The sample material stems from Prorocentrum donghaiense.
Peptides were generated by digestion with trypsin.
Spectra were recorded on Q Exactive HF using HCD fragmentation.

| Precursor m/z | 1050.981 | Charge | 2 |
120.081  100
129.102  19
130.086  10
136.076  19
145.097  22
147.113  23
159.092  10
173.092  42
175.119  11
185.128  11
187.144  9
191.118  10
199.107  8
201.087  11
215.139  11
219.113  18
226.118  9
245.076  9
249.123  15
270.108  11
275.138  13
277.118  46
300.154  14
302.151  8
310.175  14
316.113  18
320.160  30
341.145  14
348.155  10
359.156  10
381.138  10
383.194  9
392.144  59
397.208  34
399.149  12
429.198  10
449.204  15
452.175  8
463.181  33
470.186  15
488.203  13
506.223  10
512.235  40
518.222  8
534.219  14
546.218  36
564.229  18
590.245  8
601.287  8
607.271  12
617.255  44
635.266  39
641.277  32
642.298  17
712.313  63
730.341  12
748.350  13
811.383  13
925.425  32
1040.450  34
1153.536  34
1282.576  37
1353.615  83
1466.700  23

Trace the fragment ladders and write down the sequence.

In neutral form, the 2+ precursor at m/z 1050.981 has a mass of 2099.947 Da.

y ladder (C-terminus first), start = water + proton (19.018):
y1 147.113: +128.095 = K
y2 310.175: +163.062 = Y
y3 397.208: +87.033 = S
y4 512.235: +115.027 = D
y5 641.277: +129.042 = E
y6 712.313: +71.036 = A
y7 811.383: +99.070 = V
y8 925.425: +114.042 = N
y9 1040.450: +115.025 = D
y10 1153.536: +113.086 = L/I
y11 1282.576: +129.040 = E
y12 1353.615: +71.039 = A
y13 1466.700: +113.085 = L/I
Between the last y ion and the whole peptide (MH+): 634.25 = a stretch that the mass alone does not identify

The b ladder begins at 1.007 (a proton) and is read from the N-terminus:
b2 173.092: +172.085 = a gap, perhaps A + T
b3 320.160: +147.068 = F
b4 449.204: +129.044 = E
b5 564.229: +115.025 = D
b6 635.266: +71.037 = A
b7 748.350: +113.084 = L/I

Sequence with mass gaps: [gap 172.085]FEDALAELDNVAEDSYK. I and L are not distinguished.

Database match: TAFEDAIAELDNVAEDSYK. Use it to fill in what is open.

The gap of 172.085 is TA, calculated 172.085.
Total: 2099.954 Da calculated, 2099.947 Da from the precursor.

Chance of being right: 0.99
Annotation:
ion	m/z
imm F	120.081
y1-H2O	129.102
y1-NH3	130.086
imm Y	136.076
a2	145.097
y1	147.113
b2	173.092
internal AI	185.128
internal AF-CO	191.118
internal AE	201.087
internal AF	219.113
internal ED	245.076
internal FE-CO	249.123
internal FE	277.118
internal DAI	300.154
b3-H2O	302.151
y2	310.175
internal EDA	316.113
b3	320.160
internal AFE	348.155
internal FED	392.144
y3	397.208
internal EDAI	429.198
b4	449.204
internal AFED	463.181
y4	512.235
b5-H2O	546.218
b5	564.229
a6	607.271
b6-H2O	617.255
b6	635.266
y5	641.277
y6	712.313
b7-H2O	730.341
b7	748.350
y7	811.383
y8	925.425
y9	1040.450
y10	1153.536
y11	1282.576
y12	1353.615
y13	1466.700